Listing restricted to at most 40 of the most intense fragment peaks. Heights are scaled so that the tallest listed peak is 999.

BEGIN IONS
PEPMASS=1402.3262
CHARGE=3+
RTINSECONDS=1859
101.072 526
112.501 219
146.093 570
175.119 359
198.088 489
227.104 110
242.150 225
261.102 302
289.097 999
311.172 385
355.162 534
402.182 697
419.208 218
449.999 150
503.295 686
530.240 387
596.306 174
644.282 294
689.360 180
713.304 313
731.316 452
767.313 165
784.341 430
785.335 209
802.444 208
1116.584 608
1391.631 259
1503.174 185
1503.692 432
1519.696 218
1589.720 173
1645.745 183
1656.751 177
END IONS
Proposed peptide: [Carbamidomethyl]-AC[Carbamidomethyl]LQNSAIIATPEQLQAAYEDGFHQC[Carbamidomethyl]DAGWLADQTVR (weak)
Neutral mass: 4203.957 Da
Annotated peaks: {"101.072": "a1", "175.119": "y1", "227.104": "PE internal", "242.150": "LQ internal", "261.102": "a2", "289.097": "b2", "355.162": "PEQ internal", "402.182": "b3", "503.295": "y4", "530.240": "b4", "596.306": "PEQLQ internal", "644.282": "b5", "689.360": "y6", "713.304": "b6-18", "731.316": "b6", "784.341": "b7-18", "802.444": "y7", "1116.584": "y10", "1391.631": "y12", "1503.174": "y26^2", "1519.696": "y13", "1656.751": "y14"}

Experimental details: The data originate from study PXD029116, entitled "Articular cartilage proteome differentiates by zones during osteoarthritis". The specimen is from Homo sapiens. Conditions of this sample: material: articular cartilage; extract: deep zone. Digestion: trypsin. Note that the instrument was Q Exactive.